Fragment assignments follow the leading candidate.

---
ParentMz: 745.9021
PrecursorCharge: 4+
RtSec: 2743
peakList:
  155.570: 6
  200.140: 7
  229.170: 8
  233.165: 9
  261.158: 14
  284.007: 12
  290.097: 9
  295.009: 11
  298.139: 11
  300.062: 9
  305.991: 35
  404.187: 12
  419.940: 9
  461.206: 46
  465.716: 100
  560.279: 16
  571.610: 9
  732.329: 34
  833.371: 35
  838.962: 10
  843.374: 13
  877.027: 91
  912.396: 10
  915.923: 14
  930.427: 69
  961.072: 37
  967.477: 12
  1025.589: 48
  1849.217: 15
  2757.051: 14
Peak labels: y4 (404.19), y5 +G (461.21), y6 +V (560.28), y8 +GD (732.33), y9 +T (833.37), y10 +P (930.43), y10^2 (465.72), b2 +FL (261.16), b15^2 (877.03), b17^2 +PA (961.07), b18^2 +E (1025.59), a2 (233.17), internal PAE (298.14)
Best match: FLLSQLQKTRPVILDPAEPTGDVGGGDR isolated at M+1 (good, 90%)
Formula: C131H215N37O42
Intensity explained: 72%
From protein: 2'-5'-oligoadenylate synthase 2 (OAS2, P29728)
Observed mass: 2979.579 Da (M+1 peak)
Stretches of unproven order: F1-L2, L3-D15, P16-A17, G21-D22, G25-R28

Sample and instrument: The sample was taken from Homo sapiens. Protease used: trypsin. MS/MS fragmentation: HCD.